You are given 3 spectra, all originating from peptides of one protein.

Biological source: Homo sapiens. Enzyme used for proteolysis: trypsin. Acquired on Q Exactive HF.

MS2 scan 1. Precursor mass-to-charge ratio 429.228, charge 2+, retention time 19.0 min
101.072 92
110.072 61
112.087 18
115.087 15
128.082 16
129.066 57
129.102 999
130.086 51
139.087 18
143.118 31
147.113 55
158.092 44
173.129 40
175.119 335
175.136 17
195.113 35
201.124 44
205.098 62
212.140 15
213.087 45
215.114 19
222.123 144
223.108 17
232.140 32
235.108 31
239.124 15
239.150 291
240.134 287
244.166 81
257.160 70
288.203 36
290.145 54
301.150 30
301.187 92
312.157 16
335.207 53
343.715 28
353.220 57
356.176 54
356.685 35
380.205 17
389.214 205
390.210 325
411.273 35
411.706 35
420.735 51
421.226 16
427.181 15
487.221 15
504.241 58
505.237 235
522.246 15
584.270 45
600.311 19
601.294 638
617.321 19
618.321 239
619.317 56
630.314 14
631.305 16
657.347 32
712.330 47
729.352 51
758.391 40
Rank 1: KQPDVDR
Probability: 99%
Marked peaks: 101.07 imm Q; 112.09 imm R-NH3; 158.09 y1-NH3; 175.12 y1; 239.15 b2-H2O; 240.13 b2-NH3; 257.16 b2; 290.15 y2; 301.15 y5++; 312.16 internal PDV; 356.18 y6-H2O++; 389.21 y3; 427.18 internal PDVD; 504.24 y4; 584.27 y5-NH3; 601.29 y5; 712.33 y6-NH3; 729.35 y6

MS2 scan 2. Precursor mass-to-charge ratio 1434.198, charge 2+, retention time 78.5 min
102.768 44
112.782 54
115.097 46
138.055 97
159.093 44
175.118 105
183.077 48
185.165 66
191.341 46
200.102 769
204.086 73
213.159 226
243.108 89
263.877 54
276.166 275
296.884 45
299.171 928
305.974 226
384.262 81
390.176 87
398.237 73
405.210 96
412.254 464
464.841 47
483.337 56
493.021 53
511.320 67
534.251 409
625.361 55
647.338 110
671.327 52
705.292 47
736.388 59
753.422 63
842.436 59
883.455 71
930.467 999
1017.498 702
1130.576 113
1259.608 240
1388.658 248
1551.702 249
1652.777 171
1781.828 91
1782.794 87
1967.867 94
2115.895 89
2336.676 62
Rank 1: AQVLVNQFWETYEELSPWIEETR
Probability: 99%
Marked peaks: 159.09 imm W; 175.12 y1; 183.08 b2-NH3; 185.17 internal VL-CO; 200.10 b2; 213.16 internal VL; 243.11 internal NQ; 276.17 y2; 299.17 b3; 384.26 a4; 390.18 internal NQF; 405.21 y3; 412.25 b4; 511.32 b5; 534.25 y4; 625.36 b6; 647.34 y5; 736.39 b7-NH3; 753.42 b7; 883.46 b8-NH3; 930.47 y7; 1017.50 y8; 1130.58 y9; 1259.61 y10; 1388.66 y11; 1551.70 y12; 1652.78 y13; 1781.83 y14; 1967.87 y15

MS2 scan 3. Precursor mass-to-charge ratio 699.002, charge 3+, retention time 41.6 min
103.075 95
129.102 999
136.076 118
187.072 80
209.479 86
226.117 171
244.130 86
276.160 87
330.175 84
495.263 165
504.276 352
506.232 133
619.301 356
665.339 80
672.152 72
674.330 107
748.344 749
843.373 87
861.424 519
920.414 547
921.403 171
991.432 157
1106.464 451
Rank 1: DAYRPTTDADKIEDEVTR
Probability: 99%
Marked peaks: 136.08 imm Y; 187.07 b2; 244.13 y4-NH3++; 276.16 y2; 495.26 y8++; 504.28 y4; 506.23 b4; 619.30 y5; 674.33 b12++; 748.34 y6; 861.42 y7; 920.41 b8; 991.43 b9; 1106.46 b10

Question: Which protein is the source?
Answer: Microtubule-actin cross-linking factor 1, isoforms 6/7 (MACF1, O94854).